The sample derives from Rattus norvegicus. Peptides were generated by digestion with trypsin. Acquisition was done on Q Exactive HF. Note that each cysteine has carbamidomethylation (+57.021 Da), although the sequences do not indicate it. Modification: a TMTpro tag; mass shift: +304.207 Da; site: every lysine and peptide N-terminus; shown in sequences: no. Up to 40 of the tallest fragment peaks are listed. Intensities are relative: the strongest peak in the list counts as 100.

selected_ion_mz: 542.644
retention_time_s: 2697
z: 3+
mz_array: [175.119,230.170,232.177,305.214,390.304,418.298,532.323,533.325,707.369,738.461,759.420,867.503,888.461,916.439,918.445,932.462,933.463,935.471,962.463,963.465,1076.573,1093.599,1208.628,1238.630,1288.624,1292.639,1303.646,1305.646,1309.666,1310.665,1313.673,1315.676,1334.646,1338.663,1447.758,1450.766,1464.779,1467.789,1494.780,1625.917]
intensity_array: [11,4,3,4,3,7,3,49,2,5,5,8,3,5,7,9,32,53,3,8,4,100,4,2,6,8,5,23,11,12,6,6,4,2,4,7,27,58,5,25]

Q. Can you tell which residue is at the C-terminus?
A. Arginine (R)

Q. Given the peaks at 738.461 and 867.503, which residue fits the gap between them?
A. The spacing comes out at 129.042. That corresponds to glutamate (E), residue mass 129.043.

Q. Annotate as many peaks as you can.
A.
  175.119 y_1 +R
  738.461 y_3 +MK
  867.503 y_4 +E
  1093.599 y_6 +PE
  1208.628 y_7 +D
  418.298 b_1 +L
  533.325 b_2 +D
  759.420 b_4 +PE
  888.461 b_5 +E
  1076.573 y_6-17
  390.304 a_1
  1625.917 precursor
  305.214 whole tag

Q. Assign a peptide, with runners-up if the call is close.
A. LDPEEMKR
Probability correct: 0.99

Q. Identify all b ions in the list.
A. b1, b2, b4 and b5.

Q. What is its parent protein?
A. RCG54790, isoform CRA_c (Tomm5, A6IJ86), residues 11 to 18.

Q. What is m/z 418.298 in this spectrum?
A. The ion b_1 accounts for m/z 418.298: the first residue (L), charge 1+.

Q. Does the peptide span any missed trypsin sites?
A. No cut occurred after K7, so the count is 1.